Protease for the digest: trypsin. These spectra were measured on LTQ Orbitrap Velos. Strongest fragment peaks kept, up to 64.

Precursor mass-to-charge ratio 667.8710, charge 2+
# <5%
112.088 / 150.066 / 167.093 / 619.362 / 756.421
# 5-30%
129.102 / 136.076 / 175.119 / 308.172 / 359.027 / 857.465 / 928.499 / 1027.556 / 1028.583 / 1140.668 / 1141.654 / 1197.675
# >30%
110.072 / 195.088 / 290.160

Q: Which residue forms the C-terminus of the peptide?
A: Arginine, i.e. R.

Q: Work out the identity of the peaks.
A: y_1+ +R = 175.119, y_5+ = 619.362, y_6+ +H = 756.421, y_7+ +T = 857.465, y_8+ +A = 928.499, y_9+ +V = 1027.556, y_10+ +L = 1140.668, y_11+ +G = 1197.675, b_2+ +HG = 195.088, b_3+ +L = 308.172, b_6++ +VAT = 290.160, a_2+ = 167.093, imm(H) = 110.072, imm(R-NH3) = 112.088

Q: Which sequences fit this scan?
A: HGLVATHMLTVR (99%)

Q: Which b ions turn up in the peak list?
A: b2, b3 and b6.

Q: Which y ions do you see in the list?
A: y1, y5, y6, y7, y8, y9, y10 and y11.

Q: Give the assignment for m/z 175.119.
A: The ion at m/z 175.119 is y_1+, corresponding to the last residue (R), charge 1+.